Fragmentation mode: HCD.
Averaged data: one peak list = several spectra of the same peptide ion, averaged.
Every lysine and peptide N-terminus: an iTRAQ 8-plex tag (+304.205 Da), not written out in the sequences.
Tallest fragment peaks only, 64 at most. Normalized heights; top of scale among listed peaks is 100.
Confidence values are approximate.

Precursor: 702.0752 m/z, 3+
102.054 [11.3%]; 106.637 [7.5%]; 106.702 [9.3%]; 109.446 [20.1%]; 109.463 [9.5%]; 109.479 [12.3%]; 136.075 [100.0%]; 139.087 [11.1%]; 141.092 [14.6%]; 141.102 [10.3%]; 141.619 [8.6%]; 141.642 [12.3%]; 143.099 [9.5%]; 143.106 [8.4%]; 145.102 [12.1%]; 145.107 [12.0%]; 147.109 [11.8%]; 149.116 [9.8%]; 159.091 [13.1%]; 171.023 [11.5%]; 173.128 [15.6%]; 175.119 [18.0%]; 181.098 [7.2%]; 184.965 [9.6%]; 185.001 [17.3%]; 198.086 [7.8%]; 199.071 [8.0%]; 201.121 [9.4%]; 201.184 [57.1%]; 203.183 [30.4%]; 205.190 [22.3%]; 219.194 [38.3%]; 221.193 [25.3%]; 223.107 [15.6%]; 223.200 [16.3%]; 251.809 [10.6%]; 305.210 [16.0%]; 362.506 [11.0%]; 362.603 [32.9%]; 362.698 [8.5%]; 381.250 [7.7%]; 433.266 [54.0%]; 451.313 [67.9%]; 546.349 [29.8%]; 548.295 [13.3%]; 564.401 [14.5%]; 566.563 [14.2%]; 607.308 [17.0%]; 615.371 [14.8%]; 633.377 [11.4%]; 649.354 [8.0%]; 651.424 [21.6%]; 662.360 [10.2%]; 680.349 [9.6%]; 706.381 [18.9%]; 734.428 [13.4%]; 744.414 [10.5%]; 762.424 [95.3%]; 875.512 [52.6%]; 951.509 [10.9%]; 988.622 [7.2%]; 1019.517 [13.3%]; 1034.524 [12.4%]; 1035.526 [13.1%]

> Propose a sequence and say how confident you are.
QLSELISSYQSLK (confident)

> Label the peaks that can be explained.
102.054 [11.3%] Imm-E; 106.637 [7.5%] ?; 106.702 [9.3%] ?; 109.446 [20.1%] ?; 109.463 [9.5%] ?; 109.479 [12.3%] ?; 136.075 [100.0%] Imm-Y; 139.087 [11.1%] ?; 141.092 [14.6%] ?; 141.102 [10.3%] ?; 141.619 [8.6%] ?; 141.642 [12.3%] ?; 143.099 [9.5%] ?; 143.106 [8.4%] ?; 145.102 [12.1%] ?; 145.107 [12.0%] ?; 147.109 [11.8%] ?; 149.116 [9.8%] ?; 159.091 [13.1%] ?; 171.023 [11.5%] ?; 173.128 [15.6%] ?; 175.119 [18.0%] ?; 181.098 [7.2%] ?; 184.965 [9.6%] ?; 185.001 [17.3%] ?; 198.086 [7.8%] ?; 199.071 [8.0%] ?; 201.121 [9.4%] ?; 201.184 [57.1%] ?; 203.183 [30.4%] ?; 205.190 [22.3%] ?; 219.194 [38.3%] ?; 221.193 [25.3%] ?; 223.107 [15.6%] ?; 223.200 [16.3%] ?; 251.809 [10.6%] ?; 305.210 [16.0%] cleaved tag; 362.506 [11.0%] ?; 362.603 [32.9%] ?; 362.698 [8.5%] ?; 381.250 [7.7%] y(4)-18^2+; 433.266 [54.0%] b(1); 451.313 [67.9%] y(1); 546.349 [29.8%] b(2); 548.295 [13.3%] ?; 564.401 [14.5%] y(2); 566.563 [14.2%] ?; 607.308 [17.0%] ?; 615.371 [14.8%] y(8)^2+; 633.377 [11.4%] b(3); 649.354 [8.0%] ?; 651.424 [21.6%] y(3); 662.360 [10.2%] ?; 680.349 [9.6%] ?; 706.381 [18.9%] ?; 734.428 [13.4%] a(4); 744.414 [10.5%] b(4)-18; 762.424 [95.3%] b(4); 875.512 [52.6%] b(5); 951.509 [10.9%] ?; 988.622 [7.2%] b(6); 1019.517 [13.3%] ?; 1034.524 [12.4%] ?; 1035.526 [13.1%] ?

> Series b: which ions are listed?
b1, b2, b3, b4, b5 and b6.

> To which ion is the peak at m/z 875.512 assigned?
Ion b(5) is the peak at m/z 875.512: the first 5 residues (QLSEL), charge 1+.